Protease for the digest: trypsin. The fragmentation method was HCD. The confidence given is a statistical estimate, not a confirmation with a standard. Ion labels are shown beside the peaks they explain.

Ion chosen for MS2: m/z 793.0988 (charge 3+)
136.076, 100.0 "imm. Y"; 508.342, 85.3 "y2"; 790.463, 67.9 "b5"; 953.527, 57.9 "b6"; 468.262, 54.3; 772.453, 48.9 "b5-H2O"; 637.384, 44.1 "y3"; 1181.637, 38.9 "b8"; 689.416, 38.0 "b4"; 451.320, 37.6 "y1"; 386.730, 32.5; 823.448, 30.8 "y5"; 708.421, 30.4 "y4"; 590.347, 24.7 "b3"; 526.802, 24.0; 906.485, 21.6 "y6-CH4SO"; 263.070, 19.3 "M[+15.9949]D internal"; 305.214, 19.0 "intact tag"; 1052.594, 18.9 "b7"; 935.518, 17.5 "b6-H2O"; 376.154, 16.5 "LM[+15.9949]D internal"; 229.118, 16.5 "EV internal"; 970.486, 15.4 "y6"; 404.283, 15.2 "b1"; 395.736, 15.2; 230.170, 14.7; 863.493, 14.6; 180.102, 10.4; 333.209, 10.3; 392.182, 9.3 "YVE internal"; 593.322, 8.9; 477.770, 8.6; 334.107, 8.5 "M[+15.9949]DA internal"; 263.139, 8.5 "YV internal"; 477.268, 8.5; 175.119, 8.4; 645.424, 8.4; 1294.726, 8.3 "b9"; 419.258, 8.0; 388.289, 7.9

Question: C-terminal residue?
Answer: Lysine, i.e. K.

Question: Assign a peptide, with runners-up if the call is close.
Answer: [+304.2071]-VGEVTYVELLM[+15.9949]DAEGK[+304.2071] (very high, 99%)

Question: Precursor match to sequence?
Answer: Calc. m/z 793.0987, error +0.1 ppm.

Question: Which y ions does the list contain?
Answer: y1, y2, y3, y4, y5 and y6.

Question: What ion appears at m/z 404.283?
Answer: Peak m/z 404.283 -> b1: the first residue (V), charge 1+.